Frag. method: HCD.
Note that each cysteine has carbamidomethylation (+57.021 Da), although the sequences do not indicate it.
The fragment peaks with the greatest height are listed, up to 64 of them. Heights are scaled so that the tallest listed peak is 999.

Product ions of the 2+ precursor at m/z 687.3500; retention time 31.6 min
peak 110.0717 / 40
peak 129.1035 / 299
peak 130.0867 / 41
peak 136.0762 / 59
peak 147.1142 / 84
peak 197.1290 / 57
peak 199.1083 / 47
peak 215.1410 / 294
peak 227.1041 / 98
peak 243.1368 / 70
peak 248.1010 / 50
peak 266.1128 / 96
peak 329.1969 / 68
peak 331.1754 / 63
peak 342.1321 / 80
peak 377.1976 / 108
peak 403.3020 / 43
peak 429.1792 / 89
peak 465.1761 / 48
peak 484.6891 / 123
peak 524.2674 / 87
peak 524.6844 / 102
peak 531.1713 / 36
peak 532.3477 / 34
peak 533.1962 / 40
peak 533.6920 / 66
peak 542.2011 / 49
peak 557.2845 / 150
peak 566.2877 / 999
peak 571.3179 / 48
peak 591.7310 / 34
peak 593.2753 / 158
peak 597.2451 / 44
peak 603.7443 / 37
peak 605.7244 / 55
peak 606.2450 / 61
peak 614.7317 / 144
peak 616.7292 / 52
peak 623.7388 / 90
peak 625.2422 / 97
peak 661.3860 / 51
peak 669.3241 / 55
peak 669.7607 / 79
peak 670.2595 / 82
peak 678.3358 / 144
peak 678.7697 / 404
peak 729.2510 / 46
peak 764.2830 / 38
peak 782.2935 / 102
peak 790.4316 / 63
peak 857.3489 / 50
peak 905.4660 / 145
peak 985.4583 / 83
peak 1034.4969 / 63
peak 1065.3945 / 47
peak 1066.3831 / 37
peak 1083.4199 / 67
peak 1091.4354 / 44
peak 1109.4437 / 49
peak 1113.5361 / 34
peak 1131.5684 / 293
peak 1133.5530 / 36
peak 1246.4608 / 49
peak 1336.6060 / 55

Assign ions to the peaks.
129.1035: y1-18, 130.0867: y1-17, 147.1142: y1, 215.1410: a2, 243.1368: b2, 342.1321: int PED, 403.3020: y3, 532.3477: y4, 557.2845: y9-18^2+, 566.2877: y9^2+, 661.3860: y5, 678.3358: prec-18^2+, 790.4316: y6, 905.4660: y7, 1034.4969: y8, 1113.5361: y9-18, 1131.5684: y9

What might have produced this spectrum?
1. ELPEDEEEKKK: 99%

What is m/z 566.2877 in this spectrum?
m/z 566.2877 = y9^2+; the last 9 residues (PEDEEEKKK), charge 2+.

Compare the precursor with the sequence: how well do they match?
Calculation gives m/z 687.3434, hence an error of +9.6 ppm.

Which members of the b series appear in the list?
b2.